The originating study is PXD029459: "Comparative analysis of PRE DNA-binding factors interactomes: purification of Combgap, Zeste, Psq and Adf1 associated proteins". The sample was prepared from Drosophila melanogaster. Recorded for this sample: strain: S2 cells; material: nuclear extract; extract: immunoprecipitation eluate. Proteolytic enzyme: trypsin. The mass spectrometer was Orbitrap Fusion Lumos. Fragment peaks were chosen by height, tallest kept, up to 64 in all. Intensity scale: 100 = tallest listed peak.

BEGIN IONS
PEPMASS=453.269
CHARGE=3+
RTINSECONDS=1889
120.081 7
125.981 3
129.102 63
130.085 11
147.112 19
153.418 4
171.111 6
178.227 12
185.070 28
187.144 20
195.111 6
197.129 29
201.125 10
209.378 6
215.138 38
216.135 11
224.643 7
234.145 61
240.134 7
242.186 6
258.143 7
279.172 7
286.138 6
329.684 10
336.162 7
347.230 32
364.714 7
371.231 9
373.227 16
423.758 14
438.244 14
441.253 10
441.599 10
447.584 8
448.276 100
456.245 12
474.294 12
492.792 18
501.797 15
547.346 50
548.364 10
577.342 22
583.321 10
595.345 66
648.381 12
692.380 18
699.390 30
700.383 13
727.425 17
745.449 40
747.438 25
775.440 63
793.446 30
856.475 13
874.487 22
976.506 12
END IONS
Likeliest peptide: ELIKEPTVTISK
Confidence: 99%
Elemental formula: C61H108N14O20 | Monoisotopic mass: 1356.7864 Da | Bond coverage: 8 of 11 | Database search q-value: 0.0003 | From protein: Thioredoxin domain-containing protein 5 homolog (prtp, Q9VYV3) | Protein positions: 210-221 | Precursor neutral mass: 1356.785 Da
Peak labels: 147.11 [y1], 234.15 [y2], 347.23 [y3], 448.28 [y4], 224.64 [y4 2+], 547.35 [y5], 745.45 [y7], 373.23 [y7 2+], 874.49 [y8], 501.80 [y9 2+], 129.10 [y1-H2O], 130.09 [y1-NH3], 216.14 [y2-H2O], 364.71 [y7-NH3 2+], 856.48 [y8-H2O], 492.79 [y9-H2O 2+], 595.35 [b5-H2O], 793.45 [b7-H2O], 215.14 [a2], 201.13 [internal TV], 240.13 [internal KE-H2O], 242.19 [internal IK], 258.14 [internal KE], 371.23 [internal IKE], 456.25 [internal KEPT]